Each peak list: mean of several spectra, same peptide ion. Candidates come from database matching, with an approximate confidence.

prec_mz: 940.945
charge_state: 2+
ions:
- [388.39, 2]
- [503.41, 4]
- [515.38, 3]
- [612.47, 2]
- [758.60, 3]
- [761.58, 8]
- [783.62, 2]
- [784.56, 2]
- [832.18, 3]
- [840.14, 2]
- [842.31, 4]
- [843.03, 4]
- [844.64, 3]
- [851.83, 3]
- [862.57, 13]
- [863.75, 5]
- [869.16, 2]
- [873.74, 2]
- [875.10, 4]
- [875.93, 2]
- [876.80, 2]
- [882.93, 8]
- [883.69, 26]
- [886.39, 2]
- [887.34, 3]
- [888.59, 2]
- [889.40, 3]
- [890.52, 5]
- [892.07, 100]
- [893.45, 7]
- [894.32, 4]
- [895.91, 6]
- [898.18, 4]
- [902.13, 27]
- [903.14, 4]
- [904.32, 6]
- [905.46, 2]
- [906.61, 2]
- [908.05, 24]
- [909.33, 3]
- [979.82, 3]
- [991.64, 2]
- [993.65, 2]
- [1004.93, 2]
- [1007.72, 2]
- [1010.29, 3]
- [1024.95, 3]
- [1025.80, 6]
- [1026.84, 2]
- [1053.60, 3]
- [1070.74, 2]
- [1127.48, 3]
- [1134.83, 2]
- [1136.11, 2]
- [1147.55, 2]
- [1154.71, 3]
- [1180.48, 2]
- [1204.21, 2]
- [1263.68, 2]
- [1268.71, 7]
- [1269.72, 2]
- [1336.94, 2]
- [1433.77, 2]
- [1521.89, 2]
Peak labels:
388.39 y3
503.41 y4
515.38 b5-H3PO4
758.60 b7-H3PO4
761.58 y13-H3PO4++
844.64 y7-H2O
862.57 y7
863.75 y7 isotope
883.69 y14++
892.07 parent-H3PO4++
1025.80 y8
1026.84 y8 isotope
1154.71 y9
1268.71 y10
1269.72 y10 isotope
1521.89 y13-H3PO4
Candidates:
#1 NFAS[Phospho]INEYPYVDIKK (99%)
Stretches of unproven order: F2-I5, P9-V11, I13-K15

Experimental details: Sample origin: Plasmodium falciparum. The peptide ions were fragmented by CID. Fragment m/z values are accurate only to about 0.5.